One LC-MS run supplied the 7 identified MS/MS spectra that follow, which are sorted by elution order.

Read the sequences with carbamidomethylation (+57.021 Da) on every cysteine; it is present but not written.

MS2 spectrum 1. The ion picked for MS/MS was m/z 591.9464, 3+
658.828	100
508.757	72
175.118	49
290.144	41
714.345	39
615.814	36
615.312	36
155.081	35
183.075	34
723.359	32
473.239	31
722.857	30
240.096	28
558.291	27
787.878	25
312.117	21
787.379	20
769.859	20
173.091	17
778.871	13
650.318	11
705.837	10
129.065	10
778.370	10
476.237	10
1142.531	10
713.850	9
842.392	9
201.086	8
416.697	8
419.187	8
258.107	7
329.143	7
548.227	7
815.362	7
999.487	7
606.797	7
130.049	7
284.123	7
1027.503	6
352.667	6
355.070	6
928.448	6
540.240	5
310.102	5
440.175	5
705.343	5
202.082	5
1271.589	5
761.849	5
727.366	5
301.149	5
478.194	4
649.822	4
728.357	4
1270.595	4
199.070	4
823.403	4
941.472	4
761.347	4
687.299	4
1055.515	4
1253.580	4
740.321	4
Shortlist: {"EAEQSNVALQREEDR": "almost certain"}
Error: -6.5 ppm
Backbone bonds with an ion: 13 of 14
Measured neutral mass: 1772.817 Da
Order taken from the database: E1-A2
Explained peaks: 175.12 -> y1; 290.14 -> y2; 419.19 -> y3; 548.23 -> y4; 352.67 -> y5^2; 416.70 -> y6^2; 473.24 -> y7^2; 508.76 -> y8^2; 558.29 -> y9^2; 615.31 -> y10^2; 658.83 -> y11^2; 722.86 -> y12^2; 787.38 -> y13^2; 201.09 -> b2; 687.30 -> y5-17; 815.36 -> y6-17; 928.45 -> y7-17; 999.49 -> y8-17; 606.80 -> y10-17^2; 649.82 -> y11-18^2; 650.32 -> y11-17^2; 713.85 -> y12-18^2; 714.35 -> y12-17^2; 778.37 -> y13-18^2; 778.87 -> y13-17^2; 183.08 -> b2-18; 312.12 -> b3-18; 440.18 -> b4-18; 740.32 -> b7-18; 173.09 -> a2; 202.08 -> SN internal; 240.10 -> EQ-18 internal; 258.11 -> EQ internal; 301.15 -> SNV internal; 329.14 -> AEQ internal; 615.81 -> y10^2 13C; 723.36 -> y12^2 13C; 787.88 -> y13^2 13C

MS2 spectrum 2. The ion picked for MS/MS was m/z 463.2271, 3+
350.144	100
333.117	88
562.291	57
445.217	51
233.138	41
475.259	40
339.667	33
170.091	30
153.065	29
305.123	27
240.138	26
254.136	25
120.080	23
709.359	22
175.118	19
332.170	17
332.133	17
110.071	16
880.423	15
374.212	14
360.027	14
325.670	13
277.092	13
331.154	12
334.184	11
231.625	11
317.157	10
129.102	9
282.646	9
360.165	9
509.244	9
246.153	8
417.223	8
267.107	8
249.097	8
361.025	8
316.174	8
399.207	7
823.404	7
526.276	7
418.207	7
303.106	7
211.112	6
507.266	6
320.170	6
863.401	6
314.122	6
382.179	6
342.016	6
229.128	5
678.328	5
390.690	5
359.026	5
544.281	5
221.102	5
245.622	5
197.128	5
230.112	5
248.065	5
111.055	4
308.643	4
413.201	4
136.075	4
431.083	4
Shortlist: {"(+42.01)-QISHGNFSTQAR": "almost certain"}
Error: -3.3 ppm
Backbone bonds with an ion: 9 of 11
Measured neutral mass: 1386.659 Da
Order taken from the database: Q1-S3
Explained peaks: 175.12 -> y1; 246.15 -> y2; 374.21 -> y3; 475.26 -> y4; 562.29 -> y5; 709.36 -> y6; 823.40 -> y7; 880.42 -> y8; 509.24 -> y9^2; 229.13 -> y2-17; 544.28 -> y5-18; 863.40 -> y8-17; 245.62 -> b4-18^2; 331.15 -> b6-18^2; 110.07 -> imm. H; 120.08 -> imm. F

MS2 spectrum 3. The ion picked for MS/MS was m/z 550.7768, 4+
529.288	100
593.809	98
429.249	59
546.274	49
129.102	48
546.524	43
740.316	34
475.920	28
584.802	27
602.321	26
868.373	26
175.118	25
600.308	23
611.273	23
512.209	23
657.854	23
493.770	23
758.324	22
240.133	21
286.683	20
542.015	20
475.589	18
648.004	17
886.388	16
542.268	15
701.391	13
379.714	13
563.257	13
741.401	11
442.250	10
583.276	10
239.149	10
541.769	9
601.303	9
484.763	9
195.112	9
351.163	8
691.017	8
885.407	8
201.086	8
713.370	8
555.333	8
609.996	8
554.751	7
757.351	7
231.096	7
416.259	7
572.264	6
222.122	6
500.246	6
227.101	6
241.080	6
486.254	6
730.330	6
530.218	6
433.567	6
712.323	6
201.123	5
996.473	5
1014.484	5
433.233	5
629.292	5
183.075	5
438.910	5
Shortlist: {"EEDRVEQKEAEVGELQRR": "almost certain"}
Error: -4.5 ppm
Backbone bonds with an ion: 13 of 17
Measured neutral mass: 2199.078 Da
Order taken from the database: D3-R4, G13-E14, L15-R17
Explained peaks: 175.12 -> y1; 286.68 -> y4^2; 379.71 -> y6^2; 429.25 -> y7^2; 493.77 -> y8^2; 529.29 -> y9^2; 593.81 -> y10^2; 657.85 -> y11^2; 438.91 -> y11^3; 648.00 -> y16^3; 486.25 -> y16^4; 691.02 -> y17^3; 530.22 -> b4; 629.29 -> b5; 758.32 -> b6; 886.39 -> b7; 1014.48 -> b8; 572.26 -> b9^2; 442.25 -> y3-17; 555.33 -> y4-17; 741.40 -> y6-17; 484.76 -> y8-18^2; 584.80 -> y10-18^2; 713.37 -> y12-17^2; 241.08 -> b2-18; 512.21 -> b4-18; 611.27 -> b5-18; 740.32 -> b6-18; 868.37 -> b7-18; 996.47 -> b8-18; 563.26 -> b9-18^2; 231.10 -> a2; 730.33 -> a6; 546.27 -> p-18^4; 546.52 -> p-17^4; 183.08 -> EA-18 internal; 201.09 -> EA internal; 500.25 -> EDRV internal

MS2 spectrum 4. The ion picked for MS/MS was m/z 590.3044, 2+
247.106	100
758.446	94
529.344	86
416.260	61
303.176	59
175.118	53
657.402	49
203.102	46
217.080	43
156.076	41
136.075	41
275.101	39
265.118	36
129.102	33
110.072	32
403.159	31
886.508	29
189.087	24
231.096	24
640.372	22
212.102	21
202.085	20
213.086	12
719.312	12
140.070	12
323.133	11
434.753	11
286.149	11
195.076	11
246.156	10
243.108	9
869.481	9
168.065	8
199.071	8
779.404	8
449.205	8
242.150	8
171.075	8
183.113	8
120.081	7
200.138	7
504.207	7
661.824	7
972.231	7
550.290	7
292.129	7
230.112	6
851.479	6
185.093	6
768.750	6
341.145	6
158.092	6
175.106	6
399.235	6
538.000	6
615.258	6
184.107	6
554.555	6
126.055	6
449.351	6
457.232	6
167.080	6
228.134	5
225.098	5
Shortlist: {"EYQTQLIQR as its M+1 isotope": "highly likely"}
Backbone bonds with an ion: 7 of 8
Measured neutral mass: 1178.594 Da (M+1 peak)
Order taken from the database: E1-Y2
Explained peaks: 175.12 -> y1; 303.18 -> y2; 416.26 -> y3; 529.34 -> y4; 657.40 -> y5; 758.45 -> y6; 886.51 -> y7; 158.09 -> y1-17; 286.15 -> y2-17; 399.24 -> y3-17; 640.37 -> y5-17; 869.48 -> y7-17; 434.75 -> y7-18^2; 275.10 -> b2-18; 403.16 -> b3-18; 504.21 -> b4-18; 265.12 -> a2; 212.10 -> QT-18 internal; 230.11 -> QT internal; 242.15 -> QL internal; 292.13 -> YQ internal; 136.08 -> imm. Y

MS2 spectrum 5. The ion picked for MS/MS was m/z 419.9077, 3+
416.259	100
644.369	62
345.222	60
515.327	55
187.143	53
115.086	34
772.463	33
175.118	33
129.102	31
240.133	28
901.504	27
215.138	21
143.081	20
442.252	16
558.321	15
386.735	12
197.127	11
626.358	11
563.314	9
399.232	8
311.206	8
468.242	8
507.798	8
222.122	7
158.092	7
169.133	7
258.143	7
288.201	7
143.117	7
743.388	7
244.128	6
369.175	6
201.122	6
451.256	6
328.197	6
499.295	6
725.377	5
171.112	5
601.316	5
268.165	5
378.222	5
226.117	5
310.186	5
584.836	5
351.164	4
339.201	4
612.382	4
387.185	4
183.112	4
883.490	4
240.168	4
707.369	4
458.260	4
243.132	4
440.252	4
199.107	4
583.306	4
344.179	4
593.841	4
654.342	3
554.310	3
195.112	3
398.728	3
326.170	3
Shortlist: {"AATLEKEVAGLR": "almost certain"}
Error: -6.0 ppm
Backbone bonds with an ion: 11 of 11
Measured neutral mass: 1256.701 Da
Order taken from the database: none
Explained peaks: 175.12 -> y1; 288.20 -> y2; 345.22 -> y3; 416.26 -> y4; 515.33 -> y5; 644.37 -> y6; 772.46 -> y7; 386.74 -> y7^2; 901.50 -> y8; 451.26 -> y8^2; 507.80 -> y9^2; 558.32 -> y10^2; 593.84 -> y11^2; 143.08 -> b2; 244.13 -> b3; 743.39 -> b7; 158.09 -> y1-17; 328.20 -> y3-17; 399.23 -> y4-17; 626.36 -> y6-18; 378.22 -> y7-17^2; 883.49 -> y8-18; 442.25 -> y8-18^2; 584.84 -> y11-18^2; 226.12 -> b3-18; 339.20 -> b4-18; 468.24 -> b5-18; 725.38 -> b7-18; 115.09 -> a2; 143.12 -> VA-28 internal; 171.11 -> VA internal; 187.14 -> TL-28 internal; 197.13 -> TL-18 internal; 215.14 -> TL internal; 240.13 -> EK-18 internal; 243.13 -> LE internal; 258.14 -> EK internal; 326.17 -> TLE-18 internal; 344.18 -> TLE internal; 369.18 -> EKE-18 internal; 387.19 -> EKE internal

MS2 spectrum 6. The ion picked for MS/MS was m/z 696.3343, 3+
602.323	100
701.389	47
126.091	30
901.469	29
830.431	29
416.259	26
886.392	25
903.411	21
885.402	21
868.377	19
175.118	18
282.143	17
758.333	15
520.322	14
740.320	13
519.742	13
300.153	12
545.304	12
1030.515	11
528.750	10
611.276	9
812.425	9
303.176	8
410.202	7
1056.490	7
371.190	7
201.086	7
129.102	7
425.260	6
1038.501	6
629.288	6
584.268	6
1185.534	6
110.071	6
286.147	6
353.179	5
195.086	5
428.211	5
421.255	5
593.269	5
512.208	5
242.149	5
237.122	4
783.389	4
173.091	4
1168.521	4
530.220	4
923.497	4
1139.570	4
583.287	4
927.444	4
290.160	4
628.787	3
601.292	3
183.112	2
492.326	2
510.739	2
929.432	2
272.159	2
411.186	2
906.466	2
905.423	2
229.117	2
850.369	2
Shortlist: {"EEDRVEQK(+43.01)EAEVGELQR": "almost certain"}
Error: -5.6 ppm
Backbone bonds with an ion: 13 of 16
Measured neutral mass: 2085.981 Da
Order taken from the database: E1-R4
Explained peaks: 175.12 -> y1; 303.18 -> y2; 416.26 -> y3; 545.30 -> y4; 602.32 -> y5; 701.39 -> y6; 830.43 -> y7; 901.47 -> y8; 1030.52 -> y9; 530.22 -> b4; 629.29 -> b5; 758.33 -> b6; 886.39 -> b7; 286.15 -> y2-17; 812.43 -> y7-18; 512.21 -> b4-18; 611.28 -> b5-18; 740.32 -> b6-18; 868.38 -> b7-18; 1168.52 -> b9-18; 601.29 -> a5; 173.09 -> EA-28 internal; 201.09 -> EA internal; 229.12 -> VE internal; 242.15 -> LQ internal; 282.14 -> AEV-18 internal; 300.15 -> AEV internal; 353.18 -> ELQ-18 internal; 371.19 -> ELQ internal; 428.21 -> GELQ internal

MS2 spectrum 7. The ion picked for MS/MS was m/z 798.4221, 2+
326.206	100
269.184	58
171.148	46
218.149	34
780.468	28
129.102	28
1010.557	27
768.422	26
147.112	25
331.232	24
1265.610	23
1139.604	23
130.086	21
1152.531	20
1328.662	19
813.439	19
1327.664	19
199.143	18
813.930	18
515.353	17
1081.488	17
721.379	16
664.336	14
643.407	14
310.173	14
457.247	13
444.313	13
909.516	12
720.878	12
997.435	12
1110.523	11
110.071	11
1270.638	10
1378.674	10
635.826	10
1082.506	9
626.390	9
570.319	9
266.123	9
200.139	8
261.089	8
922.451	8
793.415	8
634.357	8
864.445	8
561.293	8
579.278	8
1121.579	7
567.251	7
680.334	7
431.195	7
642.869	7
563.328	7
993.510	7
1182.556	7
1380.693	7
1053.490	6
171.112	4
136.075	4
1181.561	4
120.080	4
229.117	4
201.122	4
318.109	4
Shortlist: {"(+42.01)-LLGMETEHQALLAK": "almost certain"}
Error: -5.8 ppm
Backbone bonds with an ion: 13 of 13
Measured neutral mass: 1594.830 Da
Order taken from the database: none
Explained peaks: 147.11 -> y1; 218.15 -> y2; 331.23 -> y3; 444.31 -> y4; 515.35 -> y5; 643.41 -> y6; 780.47 -> y7; 909.52 -> y8; 1010.56 -> y9; 1139.60 -> y10; 1270.64 -> y11; 635.83 -> y11^2; 1327.66 -> y12; 664.34 -> y12^2; 720.88 -> y13^2; 269.18 -> b2; 326.21 -> b3; 457.25 -> b4; 1081.49 -> b9; 1152.53 -> b10; 1265.61 -> b11; 129.10 -> y1-18; 130.09 -> y1-17; 200.14 -> y2-18; 201.12 -> y2-17; 626.39 -> y6-17; 1121.58 -> y10-18; 561.29 -> y10-18^2; 171.11 -> LG internal; 261.09 -> ME internal; 266.12 -> HQ internal; 318.11 -> GME internal; 431.20 -> LGME internal; 110.07 -> imm. H; 721.38 -> y13^2 13C; 1328.66 -> y12 13C

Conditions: Origin (species): Homo sapiens. Protein cleavage by trypsin. MS2 fragmentation method: HCD.